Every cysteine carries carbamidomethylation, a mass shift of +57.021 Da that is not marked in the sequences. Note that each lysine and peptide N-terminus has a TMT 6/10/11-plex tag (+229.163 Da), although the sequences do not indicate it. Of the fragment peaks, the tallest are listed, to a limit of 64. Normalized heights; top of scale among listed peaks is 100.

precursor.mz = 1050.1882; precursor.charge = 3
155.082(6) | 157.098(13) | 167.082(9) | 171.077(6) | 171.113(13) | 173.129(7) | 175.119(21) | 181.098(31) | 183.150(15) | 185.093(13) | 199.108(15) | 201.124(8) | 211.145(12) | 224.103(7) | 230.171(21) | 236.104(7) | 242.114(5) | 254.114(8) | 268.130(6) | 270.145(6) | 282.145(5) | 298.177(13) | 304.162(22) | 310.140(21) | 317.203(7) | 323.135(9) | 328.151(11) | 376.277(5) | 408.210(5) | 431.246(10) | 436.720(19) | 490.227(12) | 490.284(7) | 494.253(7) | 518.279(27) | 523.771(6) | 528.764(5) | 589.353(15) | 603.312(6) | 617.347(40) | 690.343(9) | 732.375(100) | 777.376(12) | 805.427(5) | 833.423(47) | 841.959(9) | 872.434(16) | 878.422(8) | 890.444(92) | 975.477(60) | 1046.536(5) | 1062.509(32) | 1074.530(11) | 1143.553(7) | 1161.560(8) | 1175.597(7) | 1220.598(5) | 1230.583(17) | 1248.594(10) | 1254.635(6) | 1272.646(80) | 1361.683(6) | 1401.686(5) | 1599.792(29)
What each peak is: 175.119 [y1], 304.162 [y2], 490.227 [y4], 603.312 [y5], 690.343 [y6], 777.376 [y7], 878.422 [y8], 975.477 [y9], 1062.509 [y10], 1175.597 [y11], 1272.646 [y12], 1401.686 [y13], 1599.792 [y15], 317.203 [b1], 431.246 [b2], 518.279 [b3], 617.347 [b4], 732.375 [b5], 833.423 [b6], 890.444 [b7], 1074.530 [b9], 1161.560 [b10], 1248.594 [b11], 1361.683 [b12], 1254.635 [y12-18], 872.434 [b7-18], 1143.553 [b10-18], 1230.583 [b11-18], 490.284 [a3], 589.353 [a4], 805.427 [a6], 1046.536 [a9], 1220.598 [a11], 155.082 [internal GP], 157.098 [internal PS-28], 167.082 [internal PS-18], 171.113 [internal LG], 173.129 [internal SL-28], 181.098 [internal TP-18], 183.150 [internal PL-28], 185.093 [internal PS], 199.108 [internal TP], 201.124 [internal SL], 211.145 [internal PL], 224.103 [internal GPS-18], 242.114 [internal GPS], 298.177 [internal PLS], 310.140 [internal PTE-18], 328.151 [internal PTE], 230.171 [intact tag]
Best match: SNSVDTGPSSSLSTPTEPLSPTSSLGEER
Reliability: almost certain, 99%
Modified residues: only the fixed ones; Monoisotopic mass: 3147.5258 Da; Mass error: +5.4 ppm; Cleavages seen: 24 of 28; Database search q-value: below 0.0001; Source protein: Glycogen [starch] synthase, muscle (Gys1, Q9Z1E4); Organism: Mus musculus; Neutral mass: 3147.543 Da

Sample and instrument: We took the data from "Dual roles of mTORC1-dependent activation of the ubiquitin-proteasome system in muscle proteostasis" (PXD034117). Biological source: Mus musculus. Experimental condition: material: skeletal muscle. Protein cleavage by trypsin. Mass spectrometer: Q Exactive HF.